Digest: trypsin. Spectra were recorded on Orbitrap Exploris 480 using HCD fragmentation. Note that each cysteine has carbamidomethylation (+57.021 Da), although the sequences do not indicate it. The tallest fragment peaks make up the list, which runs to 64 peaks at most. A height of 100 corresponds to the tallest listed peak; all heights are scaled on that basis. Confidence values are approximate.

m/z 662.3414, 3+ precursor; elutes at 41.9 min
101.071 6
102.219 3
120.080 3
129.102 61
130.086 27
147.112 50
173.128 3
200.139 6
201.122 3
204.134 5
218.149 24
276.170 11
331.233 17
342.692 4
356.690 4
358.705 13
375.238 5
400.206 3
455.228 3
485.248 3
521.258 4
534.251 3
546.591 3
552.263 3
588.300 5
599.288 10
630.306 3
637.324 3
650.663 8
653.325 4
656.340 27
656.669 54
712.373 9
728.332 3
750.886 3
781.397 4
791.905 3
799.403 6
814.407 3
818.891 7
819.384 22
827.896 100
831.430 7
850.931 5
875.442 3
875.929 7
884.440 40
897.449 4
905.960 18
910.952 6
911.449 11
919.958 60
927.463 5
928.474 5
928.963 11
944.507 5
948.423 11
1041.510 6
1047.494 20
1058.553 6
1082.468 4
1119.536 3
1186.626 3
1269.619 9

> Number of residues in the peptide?
Peptide length = 17 residues.

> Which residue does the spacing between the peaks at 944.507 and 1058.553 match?
A gap of 114.046 fits asparagine (N), residue mass 114.043.

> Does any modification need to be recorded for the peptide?
Negative.

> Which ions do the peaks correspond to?
147.112 is y1+ +K; 218.149 is y2+ +A; 331.233 is y3+ +L; 358.705 is y6++ +RND; 831.430 is y7+ +D; 944.507 is y8+ +I; 1058.553 is y9+ +N; 637.324 is y11++ +SQ; 750.886 is y13++ +NL; 850.931 is y15++ +AE; 485.248 is b4+; 599.288 is b5+ +N; 712.373 is b6+ +L; 356.690 is b6++; 799.403 is b7+ +S; 400.206 is b7++; 927.463 is b8+ +Q; 1041.510 is b9+ +N; 521.258 is b9++; 1269.619 is b11+ +ID; 827.896 is b14++ +RND; 884.440 is b15++ +L; 919.958 is b16++ +A; 129.102 is y1-H2O+; 130.086 is y1-NH3+; 200.139 is y2-H2O+; 201.122 is y2-NH3+; 814.407 is y7-NH3+; 781.397 is b7-H2O+; 455.228 is b8-H2O++; 818.891 is b14-H2O++; 819.384 is b14-NH3++; 875.929 is b15-NH3++; 910.952 is b16-H2O++; 911.449 is b16-NH3++; 101.071 is a1+; 656.340 is precursor-H2O+++; 656.669 is precursor-NH3+++; 928.474 is b8+ isotope

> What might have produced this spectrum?
QRAENLSQNIDRNDLAK (99%)
Likely co-fragmented peptide: FKVEGEVSGADGK (2+, m/z 661.83): 204.134 is y2+; 276.170 is b2+; 375.238 is b3+; 534.251 is y6+; 948.423 is y10+; 1047.494 is y11+; 1119.536 is b11+